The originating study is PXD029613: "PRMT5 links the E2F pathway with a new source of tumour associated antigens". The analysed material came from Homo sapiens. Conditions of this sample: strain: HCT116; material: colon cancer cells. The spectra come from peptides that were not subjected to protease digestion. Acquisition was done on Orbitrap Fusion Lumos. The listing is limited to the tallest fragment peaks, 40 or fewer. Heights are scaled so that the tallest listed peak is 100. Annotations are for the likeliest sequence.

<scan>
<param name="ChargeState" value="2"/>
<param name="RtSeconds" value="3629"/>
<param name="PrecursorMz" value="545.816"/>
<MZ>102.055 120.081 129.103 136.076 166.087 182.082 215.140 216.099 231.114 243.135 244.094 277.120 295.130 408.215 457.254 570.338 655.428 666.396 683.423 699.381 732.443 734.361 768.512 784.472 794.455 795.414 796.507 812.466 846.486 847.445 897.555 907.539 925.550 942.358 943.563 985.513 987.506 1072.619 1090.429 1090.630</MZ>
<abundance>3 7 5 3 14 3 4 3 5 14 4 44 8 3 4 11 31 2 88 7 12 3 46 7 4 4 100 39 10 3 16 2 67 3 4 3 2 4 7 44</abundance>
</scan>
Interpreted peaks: 166.087 (y(1) +F), 295.130 (y(2) +E), 408.215 (y(3) +I), 457.254 (b(4)), 570.338 (b(5) +L), 683.423 (b(6) +I), 796.507 (b(7) +I), 925.550 (b(8) +E), 277.120 (y(2)-H2O), 666.396 (b(6)-NH3), 907.539 (b(8)-H2O), 655.428 (a(6)), 768.512 (a(7)), 897.555 (a(8)), 1090.630 (prec), 215.140 (internal IE-CO), 243.135 (internal IE), 102.055 (immonium E), 120.081 (immonium F)
Rank 1: KRGDLIIEF
Reliability: near certain
Next best: none
Monoisotopic mass: 1089.6182 Da
Cleavages seen: 5 of 8
Species: Homo sapiens
Residues the ladder does not order: K1-D4